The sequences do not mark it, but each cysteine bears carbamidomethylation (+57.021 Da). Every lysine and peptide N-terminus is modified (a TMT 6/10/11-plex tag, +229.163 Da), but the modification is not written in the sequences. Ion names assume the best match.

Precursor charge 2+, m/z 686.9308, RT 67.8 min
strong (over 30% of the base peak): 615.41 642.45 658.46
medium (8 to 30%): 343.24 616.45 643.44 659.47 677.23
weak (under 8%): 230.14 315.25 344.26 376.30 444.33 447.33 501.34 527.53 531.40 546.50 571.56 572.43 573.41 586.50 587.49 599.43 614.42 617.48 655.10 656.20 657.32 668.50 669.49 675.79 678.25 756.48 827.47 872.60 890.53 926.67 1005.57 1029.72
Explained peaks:
  376.30 y1
  447.33 y2
  501.34 b3
  546.50 y3
  572.43 b4
  599.43 y4-18
  617.48 y4
  756.48 b6
  827.47 b7
  872.60 y7
Ranked matches: {"AEAAIAAVAK": "90%"}
Modified residues: only the fixed ones
Molecular formula: C56[13C]8H111N13[15N]2O17
Precursor error: -1.5 ppm
Organism: Synechococcus elongatus
Neutral mass: 1371.847 Da
Residues the ladder does not order: A1-A3, I5-A6

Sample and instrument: Taxonomy: Synechococcus elongatus PCC 7942 = FACHB-805. Sample details: strain: PCC 7942; time: dusk; extract: insoluble pellet fraction. The enzyme used for digestion was trypsin. MS instrument: Orbitrap Fusion Lumos | fragmentation: CID. Fragment tolerance: 0.5 m/z.